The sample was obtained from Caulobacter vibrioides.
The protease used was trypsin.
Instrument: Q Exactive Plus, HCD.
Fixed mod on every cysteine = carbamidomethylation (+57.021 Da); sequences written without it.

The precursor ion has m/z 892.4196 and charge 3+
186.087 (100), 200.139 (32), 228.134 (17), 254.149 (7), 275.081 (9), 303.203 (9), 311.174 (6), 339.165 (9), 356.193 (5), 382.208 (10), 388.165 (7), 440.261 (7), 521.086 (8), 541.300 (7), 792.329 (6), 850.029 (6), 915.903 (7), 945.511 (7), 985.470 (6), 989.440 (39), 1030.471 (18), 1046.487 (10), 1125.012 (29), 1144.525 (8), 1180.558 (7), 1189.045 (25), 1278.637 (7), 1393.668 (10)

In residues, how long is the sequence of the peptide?
Number of residues: 24.

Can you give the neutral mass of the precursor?
First m/z − 1.00728, then × 3: 2674.237 Da.

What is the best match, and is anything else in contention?
ANIGAGTIFCNYDGFEKFETHVGK
Match confidence: almost certain

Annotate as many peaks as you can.
186.087 (b2); 200.139 (internal NI-CO); 228.134 (internal NI); 275.081 (internal CN); 303.203 (y3); 339.165 (b4-NH3); 356.193 (b4); 440.261 (y4); 541.300 (y5); 915.903 (y15^2+); 945.511 (y8); 989.440 (y16^2+); 1125.012 (y19^2+); 1189.045 (y21^2+); 1278.637 (y11); 1393.668 (y12)